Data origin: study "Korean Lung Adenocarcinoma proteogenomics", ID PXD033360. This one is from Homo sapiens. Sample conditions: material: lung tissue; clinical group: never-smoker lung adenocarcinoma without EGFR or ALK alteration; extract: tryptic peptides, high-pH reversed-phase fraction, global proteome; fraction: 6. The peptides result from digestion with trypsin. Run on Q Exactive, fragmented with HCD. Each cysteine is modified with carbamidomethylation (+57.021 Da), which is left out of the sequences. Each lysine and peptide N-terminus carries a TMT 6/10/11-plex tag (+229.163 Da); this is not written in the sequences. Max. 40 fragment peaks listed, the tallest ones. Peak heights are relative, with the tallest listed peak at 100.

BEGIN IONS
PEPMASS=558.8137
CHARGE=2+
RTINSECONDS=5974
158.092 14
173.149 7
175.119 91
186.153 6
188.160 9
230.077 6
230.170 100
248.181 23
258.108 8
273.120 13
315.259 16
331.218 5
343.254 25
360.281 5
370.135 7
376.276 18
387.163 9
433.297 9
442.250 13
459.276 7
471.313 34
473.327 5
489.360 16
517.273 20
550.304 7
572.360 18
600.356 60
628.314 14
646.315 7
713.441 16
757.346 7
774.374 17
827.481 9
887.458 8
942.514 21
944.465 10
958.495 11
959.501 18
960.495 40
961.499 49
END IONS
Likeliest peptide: LQELNDR (confidence 0.99)
Modifications: only the fixed ones
Monoisotopic mass: 1115.6138 Da
Intensity explained: 64%
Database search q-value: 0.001
Explained peaks:
158.092  y1-NH3
175.119  y1
230.077  ND internal
230.170  whole tag
258.108  QE internal
273.120  y2-NH3
315.259  a1
343.254  b1
387.163  y3-NH3
471.313  b2
517.273  y4
550.304  parent-NH3++
572.360  a3
600.356  b3
646.315  y5
713.441  b4
757.346  y6-NH3
774.374  y6
827.481  b5
942.514  b6